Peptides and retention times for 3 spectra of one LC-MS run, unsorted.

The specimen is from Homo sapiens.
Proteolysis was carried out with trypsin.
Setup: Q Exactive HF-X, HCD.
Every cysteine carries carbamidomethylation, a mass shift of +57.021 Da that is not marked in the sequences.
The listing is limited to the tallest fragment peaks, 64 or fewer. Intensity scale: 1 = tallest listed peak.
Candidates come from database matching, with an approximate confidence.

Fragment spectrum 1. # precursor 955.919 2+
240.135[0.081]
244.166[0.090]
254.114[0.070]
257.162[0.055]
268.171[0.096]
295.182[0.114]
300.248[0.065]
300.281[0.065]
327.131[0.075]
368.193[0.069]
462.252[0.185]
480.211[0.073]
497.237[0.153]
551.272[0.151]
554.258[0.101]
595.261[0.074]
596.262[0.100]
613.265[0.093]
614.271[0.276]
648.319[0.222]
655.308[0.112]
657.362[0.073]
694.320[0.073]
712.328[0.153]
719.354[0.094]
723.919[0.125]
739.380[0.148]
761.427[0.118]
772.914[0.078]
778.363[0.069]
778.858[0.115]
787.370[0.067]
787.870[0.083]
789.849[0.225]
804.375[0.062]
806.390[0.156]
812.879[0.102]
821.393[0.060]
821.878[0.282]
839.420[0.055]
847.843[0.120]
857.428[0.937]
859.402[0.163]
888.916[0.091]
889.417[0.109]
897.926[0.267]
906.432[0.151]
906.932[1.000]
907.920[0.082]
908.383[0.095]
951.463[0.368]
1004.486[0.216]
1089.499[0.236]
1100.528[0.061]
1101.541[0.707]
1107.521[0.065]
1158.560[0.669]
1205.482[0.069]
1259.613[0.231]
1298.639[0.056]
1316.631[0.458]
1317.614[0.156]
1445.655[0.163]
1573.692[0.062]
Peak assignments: 268.171 [y2], 462.252 [y4], 648.319 [y6], 719.354 [y7], 806.390 [y8], 1004.486 [y10], 1101.541 [y11], 551.272 [y11 2+], 1158.560 [y12], 1259.613 [y13], 1316.631 [y14], 787.370 [y16 2+], 889.417 [y9-H2O], 778.363 [y16-H2O 2+], 778.858 [y16-NH3 2+], 821.878 [y17-H3PO4 2+], 240.135 [b3-H3PO4], 368.193 [b4-H3PO4], 497.237 [b5-H3PO4], 554.258 [b6-H3PO4], 655.308 [b7-H3PO4], 712.328 [b8-H3PO4], 906.432 [b10-H3PO4], 906.932 [p-H3PO4 2+], 787.870 [y16 2+ isotope]
Rank 1: GLS[+79.9663]QEGTGPPTSAGEGHSR[+6.0201]
Match confidence: very strong
Competing matches: none close
RT: 32.2 min

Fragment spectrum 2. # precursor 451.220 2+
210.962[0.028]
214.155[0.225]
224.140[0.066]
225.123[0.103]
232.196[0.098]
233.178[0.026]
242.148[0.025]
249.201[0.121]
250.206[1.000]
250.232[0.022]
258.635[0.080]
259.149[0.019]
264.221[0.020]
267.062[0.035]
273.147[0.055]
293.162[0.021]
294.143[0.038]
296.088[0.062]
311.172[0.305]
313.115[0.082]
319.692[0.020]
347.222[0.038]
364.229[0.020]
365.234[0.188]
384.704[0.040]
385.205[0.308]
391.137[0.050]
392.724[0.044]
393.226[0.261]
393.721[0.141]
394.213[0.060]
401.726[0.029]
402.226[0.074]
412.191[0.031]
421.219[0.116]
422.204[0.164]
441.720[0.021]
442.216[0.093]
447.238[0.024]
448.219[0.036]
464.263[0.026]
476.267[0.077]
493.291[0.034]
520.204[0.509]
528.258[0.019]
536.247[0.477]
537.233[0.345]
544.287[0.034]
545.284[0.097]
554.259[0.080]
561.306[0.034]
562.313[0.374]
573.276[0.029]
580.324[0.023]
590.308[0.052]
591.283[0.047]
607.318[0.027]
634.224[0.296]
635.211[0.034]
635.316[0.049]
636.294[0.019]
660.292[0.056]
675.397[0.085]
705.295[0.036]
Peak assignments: 250.206 [y2], 365.234 [y3], 493.291 [y4], 660.292 [y5], 242.148 [b2], 232.196 [y2-H2O], 233.178 [y2-NH3], 347.222 [y3-H2O], 476.267 [y4-NH3], 562.313 [y5-H3PO4], 675.397 [y6-H3PO4], 224.140 [b2-H2O], 225.123 [b2-NH3], 311.172 [b3-H3PO4], 391.137 [b3-H2O], 554.259 [b5-H3PO4], 634.224 [b5-H2O], 635.211 [b5-NH3], 214.155 [a2], 402.226 [p-H3PO4 2+], 442.216 [p-H2O 2+]
Rank 1: QIS[+79.9663]QDVK[+4.0251]
Match confidence: very strong
Competing matches: none close
RT: 6.8 min

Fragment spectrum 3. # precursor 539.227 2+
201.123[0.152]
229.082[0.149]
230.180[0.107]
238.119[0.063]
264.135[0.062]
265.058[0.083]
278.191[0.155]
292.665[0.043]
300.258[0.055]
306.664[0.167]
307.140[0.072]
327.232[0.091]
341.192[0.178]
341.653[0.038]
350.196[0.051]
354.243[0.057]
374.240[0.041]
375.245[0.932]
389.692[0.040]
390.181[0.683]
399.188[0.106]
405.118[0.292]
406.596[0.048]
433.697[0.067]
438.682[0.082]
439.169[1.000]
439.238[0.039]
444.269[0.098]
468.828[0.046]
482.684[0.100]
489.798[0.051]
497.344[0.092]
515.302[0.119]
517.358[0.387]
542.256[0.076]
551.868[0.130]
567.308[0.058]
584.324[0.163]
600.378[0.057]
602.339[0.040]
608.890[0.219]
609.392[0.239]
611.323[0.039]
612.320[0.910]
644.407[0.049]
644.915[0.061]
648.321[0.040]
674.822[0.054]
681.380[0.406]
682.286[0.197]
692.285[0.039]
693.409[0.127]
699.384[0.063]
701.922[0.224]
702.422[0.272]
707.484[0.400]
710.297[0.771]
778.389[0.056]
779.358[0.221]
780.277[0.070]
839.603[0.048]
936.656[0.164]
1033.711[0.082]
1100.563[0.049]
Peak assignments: 278.191 [y2], 375.245 [y3], 307.140 [y5 2+], 780.277 [y6], 439.169 [y7 2+], 482.684 [y8 2+], 201.123 [b2], 444.269 [y4-H3PO4], 515.302 [y5-H3PO4], 341.653 [y6-H3PO4 2+], 779.358 [y7-H3PO4], 390.181 [y7-H3PO4 2+], 433.697 [y8-H3PO4 2+]
Rank 1: LSPS[+79.9663]AS[+79.9663]PPR[+6.0201]
Match confidence: very strong
Competing matches: none close
RT: 38.7 min